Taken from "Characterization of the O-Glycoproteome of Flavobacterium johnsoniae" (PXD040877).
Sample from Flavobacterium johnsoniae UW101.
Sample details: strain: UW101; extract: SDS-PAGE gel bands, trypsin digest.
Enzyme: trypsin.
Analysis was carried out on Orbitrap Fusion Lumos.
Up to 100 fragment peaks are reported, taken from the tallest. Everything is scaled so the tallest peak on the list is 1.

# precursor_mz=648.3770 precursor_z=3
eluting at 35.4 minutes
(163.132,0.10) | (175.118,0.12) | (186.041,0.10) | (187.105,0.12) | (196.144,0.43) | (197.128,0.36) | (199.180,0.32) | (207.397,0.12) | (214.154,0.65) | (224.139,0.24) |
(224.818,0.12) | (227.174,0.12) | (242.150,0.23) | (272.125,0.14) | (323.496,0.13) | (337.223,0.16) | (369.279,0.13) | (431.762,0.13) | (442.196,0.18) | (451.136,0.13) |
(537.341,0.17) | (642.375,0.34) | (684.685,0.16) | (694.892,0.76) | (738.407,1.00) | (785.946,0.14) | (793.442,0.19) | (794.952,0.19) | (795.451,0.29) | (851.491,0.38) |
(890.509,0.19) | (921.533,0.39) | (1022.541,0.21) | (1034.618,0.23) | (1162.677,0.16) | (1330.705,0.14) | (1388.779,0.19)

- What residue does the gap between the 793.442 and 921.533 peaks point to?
  A residue mass of 128.095, that of lysine (K), matches the observed gap of 128.091.

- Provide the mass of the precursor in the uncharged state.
  Neutral mass = 3 × (m/z − 1.00728) = 1942.109 Da.

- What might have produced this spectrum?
  QILISPEQIKEKEFIK
Confidence: 0.99
Next best: n/a

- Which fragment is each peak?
  y12++ = 738.41 | y11++ = 694.89 | a2 = 214.15 | y7 = 921.53 | y14++ = 851.49 | prec-H2O+++ = 642.38 | internal-IL-CO = 199.18 | y13++ isotope = 795.45 | b2-H2O = 224.14 | b2 = 242.15 | y8 = 1034.62 | y13++ = 794.95 | b15-NH3++ = 890.51 | y6 = 793.44 | y11 = 1388.78 | internal-SPEQ = 442.20 | b5-H2O = 537.34 | y9 = 1162.68 | b3-H2O = 337.22 | y13-H2O++ = 785.95 | internal-IL = 227.17